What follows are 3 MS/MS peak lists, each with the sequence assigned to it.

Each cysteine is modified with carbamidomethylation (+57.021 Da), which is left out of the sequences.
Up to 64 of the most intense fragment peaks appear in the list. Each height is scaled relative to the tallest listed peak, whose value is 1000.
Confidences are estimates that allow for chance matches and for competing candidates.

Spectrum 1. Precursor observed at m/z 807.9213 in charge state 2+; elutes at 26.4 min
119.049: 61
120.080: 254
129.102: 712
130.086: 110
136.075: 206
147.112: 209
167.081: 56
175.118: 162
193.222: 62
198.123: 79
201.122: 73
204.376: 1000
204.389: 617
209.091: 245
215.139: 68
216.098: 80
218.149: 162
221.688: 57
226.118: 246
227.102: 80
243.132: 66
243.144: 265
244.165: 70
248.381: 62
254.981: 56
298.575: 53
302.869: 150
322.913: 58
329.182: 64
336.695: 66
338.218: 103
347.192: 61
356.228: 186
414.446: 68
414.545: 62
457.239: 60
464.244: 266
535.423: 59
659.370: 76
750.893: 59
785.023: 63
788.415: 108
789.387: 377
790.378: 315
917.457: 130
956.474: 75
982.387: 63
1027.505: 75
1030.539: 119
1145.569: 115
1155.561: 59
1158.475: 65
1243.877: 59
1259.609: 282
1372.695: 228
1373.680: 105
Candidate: NKLNDLEEALQQ[+0.9840]AK
Est. probability: 95%
Alternatives: NKLNDLEEALQ[+0.9840]QAK 5%
The site of the modification is ambiguous.
Calculated mass: 1613.8261 Da
Error: +1.2 ppm
Explained intensity: 40%
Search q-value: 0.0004
From protein: Keratin, type II cytoskeletal 2 epidermal (KRT2, P35908)
Interpreted peaks for the first candidate: 147.112 (y_1); 218.149 (y_2); 347.192 (y_3); 659.370 (y_6); 788.415 (y_7); 917.457 (y_8); 1030.539 (y_9); 1145.569 (y_10); 1259.609 (y_11); 1372.695 (y_12); 750.893 (y_13++); 243.144 (b_2); 356.228 (b_3); 956.474 (b_8); 1027.505 (b_9); 129.102 (y_1-H2O); 130.086 (y_1-NH3); 201.122 (y_2-NH3); 329.182 (y_3-H2O); 457.239 (y_4-H2O); 226.118 (b_2-NH3); 338.218 (b_3-H2O)

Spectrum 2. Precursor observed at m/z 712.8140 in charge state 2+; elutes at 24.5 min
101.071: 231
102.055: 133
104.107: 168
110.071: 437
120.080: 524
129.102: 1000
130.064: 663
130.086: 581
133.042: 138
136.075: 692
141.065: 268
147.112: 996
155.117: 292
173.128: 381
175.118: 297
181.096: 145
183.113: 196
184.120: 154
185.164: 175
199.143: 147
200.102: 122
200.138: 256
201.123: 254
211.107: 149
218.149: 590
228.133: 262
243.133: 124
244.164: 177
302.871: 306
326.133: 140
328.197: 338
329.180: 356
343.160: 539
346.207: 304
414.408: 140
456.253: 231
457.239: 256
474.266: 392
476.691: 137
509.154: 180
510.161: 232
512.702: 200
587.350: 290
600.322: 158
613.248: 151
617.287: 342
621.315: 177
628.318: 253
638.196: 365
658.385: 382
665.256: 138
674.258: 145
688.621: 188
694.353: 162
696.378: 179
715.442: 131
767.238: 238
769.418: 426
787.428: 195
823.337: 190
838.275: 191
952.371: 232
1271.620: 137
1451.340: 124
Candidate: LNDLEEALQQAK with an iron(III) ion in place of three protons (+52.911 Da); the site is not settled
Est. probability: 90%
From protein: Keratin, type II cytoskeletal 2 epidermal (KRT2, P35908)
Interpreted peaks: 147.112 (y_1); 218.149 (y_2); 346.207 (y_3); 474.266 (y_4); 587.350 (y_5); 658.385 (y_6); 787.428 (y_7); 228.133 (b_2); 343.160 (b_3); 638.196 (b_5); 767.238 (b_6); 838.275 (b_7); 129.102 (y_1-H2O); 130.086 (y_1-NH3); 201.123 (y_2-NH3); 328.197 (y_3-H2O); 329.180 (y_3-NH3); 456.253 (y_4-H2O); 457.239 (y_4-NH3); 769.418 (y_7-H2O); 211.107 (b_2-NH3); 326.133 (b_3-NH3); 200.138 (a_2); 200.102 (int QA); 101.071 (Q immonium); 102.055 (E immonium)

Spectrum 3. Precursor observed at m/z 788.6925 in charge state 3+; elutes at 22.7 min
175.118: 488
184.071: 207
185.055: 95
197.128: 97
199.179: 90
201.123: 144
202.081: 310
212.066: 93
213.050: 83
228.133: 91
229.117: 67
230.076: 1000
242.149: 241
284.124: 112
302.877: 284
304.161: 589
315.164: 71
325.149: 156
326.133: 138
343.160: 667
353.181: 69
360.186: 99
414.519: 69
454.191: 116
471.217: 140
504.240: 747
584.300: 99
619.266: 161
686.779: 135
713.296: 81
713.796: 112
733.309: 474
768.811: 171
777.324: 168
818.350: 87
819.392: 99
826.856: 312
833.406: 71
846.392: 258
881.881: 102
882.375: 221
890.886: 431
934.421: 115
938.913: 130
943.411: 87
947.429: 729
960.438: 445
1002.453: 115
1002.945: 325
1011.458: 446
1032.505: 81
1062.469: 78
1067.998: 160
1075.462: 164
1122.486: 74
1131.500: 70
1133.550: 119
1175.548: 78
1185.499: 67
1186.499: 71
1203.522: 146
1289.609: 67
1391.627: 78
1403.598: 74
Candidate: NDLQLQVQAEQDNLNDAEER plus a sodium ion in place of a proton (+21.982 Da), site not determined
Est. probability: 90%
From protein: Myosin-6 (Myh6, Q02566)
Interpreted peaks: 175.118 (y_1); 304.161 (y_2); 504.240 (y_4); 619.266 (y_5); 733.309 (y_6); 846.392 (y_7); 960.438 (y_8); 1075.462 (y_9); 1203.522 (y_10); 713.296 (y_12++); 777.324 (y_13++); 826.856 (y_14++); 890.886 (y_15++); 947.429 (y_16++); 1011.458 (y_17++); 1067.998 (y_18++); 230.076 (b_2); 343.160 (b_3); 471.217 (b_4); 584.300 (b_5); 1289.609 (b_11); 943.411 (y_8-NH3); 1185.499 (y_10-H2O); 1186.499 (y_10-NH3); 768.811 (y_13-NH3++); 818.350 (y_14-NH3++); 881.881 (y_15-H2O++); 882.375 (y_15-NH3++); 938.913 (y_16-NH3++); 1002.453 (y_17-H2O++); 1002.945 (y_17-NH3++); 212.066 (b_2-H2O); 213.050 (b_2-NH3); 325.149 (b_3-H2O); 326.133 (b_3-NH3); 454.191 (b_4-NH3); 202.081 (a_2); 315.164 (a_3); 201.123 (int DL-CO); 228.133 (int QV); 229.117 (int DL); 242.149 (int LQ); 713.796 (y_12++ isotope)

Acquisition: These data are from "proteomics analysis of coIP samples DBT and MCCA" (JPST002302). In terms of species, the sample is from Mus musculus. Experimental condition: treatment: anti-DBT antibody pull-down. The proteins underwent trypsin digestion. For these measurements the instrument was Q Exactive and fragmentation was done by HCD.